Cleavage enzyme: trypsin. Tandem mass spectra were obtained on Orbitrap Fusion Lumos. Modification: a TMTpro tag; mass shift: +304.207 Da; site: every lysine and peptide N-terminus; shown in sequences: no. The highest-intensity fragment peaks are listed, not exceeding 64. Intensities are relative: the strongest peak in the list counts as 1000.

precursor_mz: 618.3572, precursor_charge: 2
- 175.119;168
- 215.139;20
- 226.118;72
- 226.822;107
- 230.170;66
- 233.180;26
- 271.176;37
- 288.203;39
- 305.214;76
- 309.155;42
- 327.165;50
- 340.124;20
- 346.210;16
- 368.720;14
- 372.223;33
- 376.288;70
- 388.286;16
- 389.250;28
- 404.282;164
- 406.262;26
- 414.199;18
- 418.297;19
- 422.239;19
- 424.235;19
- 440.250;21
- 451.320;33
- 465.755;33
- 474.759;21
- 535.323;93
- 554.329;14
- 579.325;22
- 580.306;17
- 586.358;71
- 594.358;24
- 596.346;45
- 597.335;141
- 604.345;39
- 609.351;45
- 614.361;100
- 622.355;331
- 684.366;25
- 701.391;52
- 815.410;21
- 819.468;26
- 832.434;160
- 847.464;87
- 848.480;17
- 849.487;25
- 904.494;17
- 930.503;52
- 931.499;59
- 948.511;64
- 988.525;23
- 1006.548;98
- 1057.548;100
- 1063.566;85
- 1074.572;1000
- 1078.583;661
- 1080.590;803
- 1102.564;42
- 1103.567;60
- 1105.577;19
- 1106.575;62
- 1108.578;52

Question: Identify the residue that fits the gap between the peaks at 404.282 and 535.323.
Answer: For a gap of 131.041, the match is methionine (M), with residue mass 131.040.

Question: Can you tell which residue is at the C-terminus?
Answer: Arginine, written R.

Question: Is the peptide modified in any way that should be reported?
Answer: No, none.

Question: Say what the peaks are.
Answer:
ion	m/z
y1	175.119
y2	288.203
y3	389.250
y5	614.361
y6	701.391
y7	832.434
b1	404.282
b2	535.323
b3	622.355
b5	847.464
b6	948.511
y2-NH3	271.176
y3-NH3	372.223
y5-H2O	596.346
y5-NH3	597.335
y6-NH3	684.366
y7-NH3	815.410
b3-H2O	604.345
b6-H2O	930.503
a1	376.288
a3	594.358
a5	819.468
prec-H2O^2	609.351
internal-PQT-H2O	309.155
internal-PQT	327.165
internal-SPQT	414.199
internal-PQTI	440.250
tag ion	305.214
b6-H2O isotope	931.499

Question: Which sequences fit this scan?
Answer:
  VMSPQTIR, 99%

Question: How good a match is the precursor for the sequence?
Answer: Calculated m/z: 618.3587; error: -2.4 ppm.